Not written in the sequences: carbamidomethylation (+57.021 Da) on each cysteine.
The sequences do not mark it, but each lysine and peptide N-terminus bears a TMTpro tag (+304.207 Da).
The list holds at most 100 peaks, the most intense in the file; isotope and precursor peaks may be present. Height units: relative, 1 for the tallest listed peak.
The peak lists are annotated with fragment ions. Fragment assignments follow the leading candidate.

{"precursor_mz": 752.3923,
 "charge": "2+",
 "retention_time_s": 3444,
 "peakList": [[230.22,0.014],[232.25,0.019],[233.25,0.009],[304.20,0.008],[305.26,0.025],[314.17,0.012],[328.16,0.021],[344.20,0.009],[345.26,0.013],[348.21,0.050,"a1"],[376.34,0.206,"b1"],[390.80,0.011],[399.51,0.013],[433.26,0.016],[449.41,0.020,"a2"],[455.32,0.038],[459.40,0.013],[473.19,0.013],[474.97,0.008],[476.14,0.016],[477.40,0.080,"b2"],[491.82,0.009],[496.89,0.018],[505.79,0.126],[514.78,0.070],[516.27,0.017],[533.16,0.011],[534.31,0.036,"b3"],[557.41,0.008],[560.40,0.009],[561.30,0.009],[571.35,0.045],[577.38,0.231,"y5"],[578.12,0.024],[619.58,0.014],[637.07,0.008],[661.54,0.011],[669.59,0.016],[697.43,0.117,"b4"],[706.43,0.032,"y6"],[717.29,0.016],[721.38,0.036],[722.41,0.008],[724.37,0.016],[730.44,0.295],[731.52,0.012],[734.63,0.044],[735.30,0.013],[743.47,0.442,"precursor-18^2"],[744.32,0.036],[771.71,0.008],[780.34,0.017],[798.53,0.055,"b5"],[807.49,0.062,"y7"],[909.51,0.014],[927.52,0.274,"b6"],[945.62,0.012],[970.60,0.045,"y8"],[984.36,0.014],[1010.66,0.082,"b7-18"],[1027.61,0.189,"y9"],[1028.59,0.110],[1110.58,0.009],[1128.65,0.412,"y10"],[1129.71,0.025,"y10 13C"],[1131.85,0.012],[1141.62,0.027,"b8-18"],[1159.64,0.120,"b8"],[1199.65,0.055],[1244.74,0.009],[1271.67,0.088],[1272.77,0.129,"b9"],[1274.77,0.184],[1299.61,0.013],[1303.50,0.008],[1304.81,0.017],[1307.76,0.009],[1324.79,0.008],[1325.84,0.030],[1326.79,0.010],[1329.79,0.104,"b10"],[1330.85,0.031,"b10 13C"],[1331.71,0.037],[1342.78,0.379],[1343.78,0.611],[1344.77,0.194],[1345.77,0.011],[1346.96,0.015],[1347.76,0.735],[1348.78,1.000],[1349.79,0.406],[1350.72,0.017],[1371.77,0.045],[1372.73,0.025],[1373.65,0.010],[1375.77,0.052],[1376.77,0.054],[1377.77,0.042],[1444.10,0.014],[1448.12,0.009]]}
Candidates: {"ATGYTETMLGR": 0.99}
Elemental formula: C58[13C]7H107N15[15N]2O21S
Calculated monoisotopic mass: 1502.7724 Da
Precursor mass error: -1.5 ppm
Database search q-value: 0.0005
Protein match: DNA polymerase I (polA, A0A5P2C6Q5)
Observed mass: 1502.770 Da

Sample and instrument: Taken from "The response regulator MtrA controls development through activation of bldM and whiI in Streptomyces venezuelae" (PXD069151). The origin of the sample is Streptomyces venezuelae. Mycelium from 5-day agar colonies lysed (SDS, French press, boiling), methanol/chloroform precipitated, trypsin digested, TMT16plex (12 channels) labelled, pooled, high-pH reversed-phase fractionated, analysed on Orbitrap Eclipse with RTS. Conditions of this sample: strain: NRRL B-65442; material: mycelium from agar colonies; time: 5 days; mixed channels: wild type and mtrA deletion, each on MYM agar and R2YE agar; genome: NZ_CP018074.1. Protease used: trypsin. Spectra from Orbitrap Eclipse, fragmentation method CID. Fragment masses are of low resolution, good to about 0.5 m/z.